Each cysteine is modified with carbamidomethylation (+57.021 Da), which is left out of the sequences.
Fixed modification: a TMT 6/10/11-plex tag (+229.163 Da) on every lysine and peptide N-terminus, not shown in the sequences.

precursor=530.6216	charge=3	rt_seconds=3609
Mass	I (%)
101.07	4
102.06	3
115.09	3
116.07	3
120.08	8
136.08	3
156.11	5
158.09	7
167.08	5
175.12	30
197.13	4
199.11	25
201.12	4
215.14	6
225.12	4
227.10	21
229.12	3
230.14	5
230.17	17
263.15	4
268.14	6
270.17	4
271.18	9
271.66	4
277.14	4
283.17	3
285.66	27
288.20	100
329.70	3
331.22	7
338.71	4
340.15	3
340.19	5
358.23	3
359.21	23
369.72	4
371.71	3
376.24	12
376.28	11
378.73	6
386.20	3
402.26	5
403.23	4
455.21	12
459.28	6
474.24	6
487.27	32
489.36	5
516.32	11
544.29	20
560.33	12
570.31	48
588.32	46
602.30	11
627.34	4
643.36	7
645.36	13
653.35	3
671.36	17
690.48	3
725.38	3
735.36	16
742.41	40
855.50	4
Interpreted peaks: 175.12 [y1] | 288.20 [y2] | 403.23 [y3] | 516.32 [y4] | 645.36 [y5] | 742.41 [y6] | 371.71 [y6^2] | 855.50 [y7] | 359.21 [b1] | 487.27 [b2] | 588.32 [b3] | 735.36 [b4] | 158.09 [y1-17] | 271.18 [y2-17] | 386.20 [y3-17] | 725.38 [y6-17] | 570.31 [b3-18] | 671.36 [b4-64] | 331.22 [a1] | 459.28 [a2] | 560.33 [a3] | 199.11 [internal PE-28] | 201.12 [internal LD-28] | 227.10 [internal PE] | 229.12 [internal LD] | 340.19 [internal LPE] | 455.21 [internal PELD] | 101.07 [Imm-Q] | 102.06 [Imm-E] | 230.17 [intact tag]
Match: EQTM[Oxidation]LPELDLR - very high
Chemical formula: C65[13C]4H117N16[15N]O23S | Monoisotopic mass: 1588.8333 Da | Precursor error: +6.0 ppm | Explained intensity: 72% | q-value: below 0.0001 | Taxon: Mus musculus | Measured neutral mass: 1588.843 Da

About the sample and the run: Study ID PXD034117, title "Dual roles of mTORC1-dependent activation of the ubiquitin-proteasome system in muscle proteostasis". Sample origin: Mus musculus. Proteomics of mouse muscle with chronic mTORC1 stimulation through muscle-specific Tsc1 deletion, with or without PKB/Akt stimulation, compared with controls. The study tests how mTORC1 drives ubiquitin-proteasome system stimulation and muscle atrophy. Sample conditions: material: skeletal muscle. The enzyme used for digestion was trypsin. The mass spectrometer was Q Exactive HF.